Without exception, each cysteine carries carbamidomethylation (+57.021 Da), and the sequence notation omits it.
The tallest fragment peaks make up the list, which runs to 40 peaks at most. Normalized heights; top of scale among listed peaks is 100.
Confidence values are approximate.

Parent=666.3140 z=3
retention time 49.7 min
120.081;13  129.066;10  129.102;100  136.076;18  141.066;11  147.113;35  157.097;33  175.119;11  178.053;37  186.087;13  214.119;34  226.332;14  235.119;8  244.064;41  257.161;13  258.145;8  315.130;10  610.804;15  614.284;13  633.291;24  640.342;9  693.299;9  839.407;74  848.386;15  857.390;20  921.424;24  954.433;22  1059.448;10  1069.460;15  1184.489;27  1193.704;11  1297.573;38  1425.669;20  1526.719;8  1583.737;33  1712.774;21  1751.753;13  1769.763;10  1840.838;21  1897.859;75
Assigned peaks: 147.113 -> y1, 839.407 -> y6, 954.433 -> y7, 1069.460 -> y8, 1184.489 -> y9, 1297.573 -> y10, 1425.669 -> y11, 1526.719 -> y12, 1583.737 -> y13, 1712.774 -> y14, 1840.838 -> y16, 614.284 -> y16 3+, 1897.859 -> y17, 633.291 -> y17 3+, 157.097 -> b2, 214.119 -> b3, 258.145 -> y2-H2O, 848.386 -> y14-NH3 2+, 129.102 -> a2, 129.066 -> int(GA), 186.087 -> int(GGA), 315.130 -> int(GGAE), 120.081 -> immonium F
Top hit: VGGAEGTKLDDDFREMEK
ID confidence: confident
Elemental formula: C83H133N23O32S
Mass error: -0.3 ppm
Matched intensity: 71%
Precursor neutral mass: 1995.920 Da
Residues whose order the peaks leave open: F13-E17

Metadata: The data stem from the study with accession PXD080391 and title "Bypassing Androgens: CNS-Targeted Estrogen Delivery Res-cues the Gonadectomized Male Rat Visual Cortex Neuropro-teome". Organism(s): Rattus norvegicus. Visual cortex homogenized in 8 M urea, reduced, alkylated, trypsin digested, C18 cleanup; nanoLC on PepMap Neo C18 with Orbitrap Exploris 480, positive mode, DDA (90 min gradient) and DIA (60 min, variable 8 m/z windows). Recorded for this sample: strain: Brown Norway; material: visual cortex; treatment: orchiectomy. The sample was digested using trypsin. Instrument used: Orbitrap Exploris 480.